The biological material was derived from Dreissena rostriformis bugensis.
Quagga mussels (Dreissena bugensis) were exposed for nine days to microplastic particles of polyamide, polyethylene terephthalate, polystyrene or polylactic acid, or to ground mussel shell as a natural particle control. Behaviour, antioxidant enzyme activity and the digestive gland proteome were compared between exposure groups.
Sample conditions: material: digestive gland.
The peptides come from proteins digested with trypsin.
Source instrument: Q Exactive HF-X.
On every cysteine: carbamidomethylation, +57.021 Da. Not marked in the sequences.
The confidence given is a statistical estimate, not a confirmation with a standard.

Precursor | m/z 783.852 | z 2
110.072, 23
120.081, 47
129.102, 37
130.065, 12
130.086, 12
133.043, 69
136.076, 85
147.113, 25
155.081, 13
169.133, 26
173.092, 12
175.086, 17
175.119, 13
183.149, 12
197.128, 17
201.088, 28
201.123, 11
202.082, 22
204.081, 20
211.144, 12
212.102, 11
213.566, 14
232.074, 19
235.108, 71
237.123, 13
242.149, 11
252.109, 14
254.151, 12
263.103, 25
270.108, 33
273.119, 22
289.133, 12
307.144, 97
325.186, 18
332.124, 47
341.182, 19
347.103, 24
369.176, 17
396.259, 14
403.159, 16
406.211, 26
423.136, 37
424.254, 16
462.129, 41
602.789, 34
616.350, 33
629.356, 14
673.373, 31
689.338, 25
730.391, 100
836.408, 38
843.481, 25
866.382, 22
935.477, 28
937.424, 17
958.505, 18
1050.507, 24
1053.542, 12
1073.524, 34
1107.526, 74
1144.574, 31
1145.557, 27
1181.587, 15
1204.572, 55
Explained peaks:
* 147.113 = y1 +K
* 307.144 = y2 +C
* 406.211 = y3 +V
* 616.350 = y5 +PL
* 673.373 = y6 +G
* 730.391 = y7 +G
* 843.481 = y8 +I
* 958.505 = y9 +D
* 1073.524 = y10 +D
* 1144.574 = y11 +A
* 263.103 = b2 +DF
* 423.136 = b3 +C
* 129.102 = y1-18
* 130.086 = y1-17
* 289.133 = y2-18
* 235.108 = a2
* 212.102 = int(GGP)
* 325.186 = int(IGGP)
* 347.103 = int(CAD)
* 462.129 = int(CADD)
* 120.081 = immonium F
* 133.043 = immonium C(cam)
Proposed peptide: DFCADDIGGPLVCK
P(correct): 0.99
Alternative assignments: none
Mods: only the fixed ones
Theoretical neutral mass: 1565.6854 Da
Share of listed intensity explained: 46%
Cleavages seen: 11 of 13
Source protein: Peptidase S1 domain-containing protein (DPMN_034797, A0A9D4RK19)
Protein positions: 216-229
Measured neutral mass: 1565.689 Da
Order not shown by the fragments: D1-F2, P10-L11